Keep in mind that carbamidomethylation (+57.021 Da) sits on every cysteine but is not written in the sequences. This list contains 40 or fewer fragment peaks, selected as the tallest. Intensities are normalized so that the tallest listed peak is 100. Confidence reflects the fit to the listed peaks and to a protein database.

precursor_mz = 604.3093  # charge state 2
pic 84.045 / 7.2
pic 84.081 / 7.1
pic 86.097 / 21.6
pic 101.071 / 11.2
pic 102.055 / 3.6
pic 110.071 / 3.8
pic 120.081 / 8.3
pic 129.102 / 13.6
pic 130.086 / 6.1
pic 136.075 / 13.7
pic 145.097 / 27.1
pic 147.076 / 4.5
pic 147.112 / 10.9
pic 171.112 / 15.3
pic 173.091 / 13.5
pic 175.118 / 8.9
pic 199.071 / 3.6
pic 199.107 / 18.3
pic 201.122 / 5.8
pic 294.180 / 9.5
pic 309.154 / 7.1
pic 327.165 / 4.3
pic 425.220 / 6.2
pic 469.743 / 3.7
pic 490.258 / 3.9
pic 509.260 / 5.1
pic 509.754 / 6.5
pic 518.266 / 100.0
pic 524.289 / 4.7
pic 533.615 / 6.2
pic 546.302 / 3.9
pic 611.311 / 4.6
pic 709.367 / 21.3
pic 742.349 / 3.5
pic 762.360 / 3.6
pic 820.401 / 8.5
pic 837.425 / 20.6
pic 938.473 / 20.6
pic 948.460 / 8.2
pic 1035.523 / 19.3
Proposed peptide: TAPTQGQVMFK (confident)
PTMs: none; Molecular formula: C53H86N14O16S; Backbone bonds with an ion: 8 of 10; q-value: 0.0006; Order taken from the database: T1-A2, G6-Q7
Ion assignments: Q-NH3 immonium = 84.05, K-NH3 immonium = 84.08, Q immonium = 101.07, F immonium = 120.08, y1-H2O = 129.10, y1-NH3 = 130.09, a2 = 145.10, y1 = 147.11, internal PT-CO = 171.11, b2 = 173.09, internal PT = 199.11, y2 = 294.18, internal PTQ-H2O = 309.15, internal PTQ = 327.17, y3 = 425.22, y8^2+ = 469.74, y9-H2O^2+ = 509.26, y9-NH3^2+ = 509.75, y9^2+ = 518.27, y4 = 524.29, internal PTQGQV = 611.31, y6 = 709.37, y7-NH3 = 820.40, y7 = 837.43, y8 = 938.47, y9 = 1035.52

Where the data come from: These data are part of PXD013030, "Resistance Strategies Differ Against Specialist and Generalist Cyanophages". Experimental condition: organism: Synechococcus; treatment: cyanophage infection. Cleaved with trypsin. Setup: Q Exactive, HCD.